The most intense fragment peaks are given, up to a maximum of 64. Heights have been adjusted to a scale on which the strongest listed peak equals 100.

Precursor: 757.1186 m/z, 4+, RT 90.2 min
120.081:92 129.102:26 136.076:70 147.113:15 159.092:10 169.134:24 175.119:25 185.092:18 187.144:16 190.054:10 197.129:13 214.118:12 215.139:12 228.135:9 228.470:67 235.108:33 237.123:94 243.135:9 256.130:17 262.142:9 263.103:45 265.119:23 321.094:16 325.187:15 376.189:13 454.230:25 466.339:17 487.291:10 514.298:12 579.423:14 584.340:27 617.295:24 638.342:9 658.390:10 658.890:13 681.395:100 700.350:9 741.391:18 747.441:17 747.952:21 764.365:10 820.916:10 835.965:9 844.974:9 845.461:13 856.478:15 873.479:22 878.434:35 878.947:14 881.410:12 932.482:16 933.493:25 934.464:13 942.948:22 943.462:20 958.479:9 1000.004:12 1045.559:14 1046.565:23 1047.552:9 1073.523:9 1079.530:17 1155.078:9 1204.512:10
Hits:
1) TYPVQEYFLEDCIQMTHFVPPPKDK: 90%
Molecular formula: C140H205N31O40S2; Calculated monoisotopic mass: 3024.4402 Da; Intensity explained: 52%; Backbone bonds with an ion: 10 of 24; Species: Homo sapiens; Residues the ladder does not order: T1-Y2, P3-Y7, F8-L9, C12-V19, P22-K23
Peak identities:
* 681.40 = y6
* 237.12 = a2
* 120.08 = F immonium
* 136.08 = Y immonium
* 878.43 = y15++
* 584.34 = y5
* 129.10 = y1-H2O
* 454.23 = PVQE internal
* 169.13 = PV-CO internal
* 617.30 = PVQEY internal
* 265.12 = b2
* 1046.57 = y9-H2O
* 942.95 = y16++
* 147.11 = y1
* 325.19 = PVQ internal
* 197.13 = PV internal
* 215.14 = LE-CO internal
* 881.41 = b7
* 764.37 = PVQEYF internal
* 820.92 = y14++
* 487.29 = y4
* 228.14 = VQ internal
* 1047.55 = y9-NH3
* 243.14 = LE internal
* 262.14 = y2

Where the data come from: Organism: Homo sapiens. Sample conditions: strain: HEK-293T; material: nuclear extract; extract: mNeonGreen-Trap immunoprecipitation. Enzymatic digestion was performed using trypsin. Mass spectrometer Orbitrap Exploris 480, fragmentation HCD.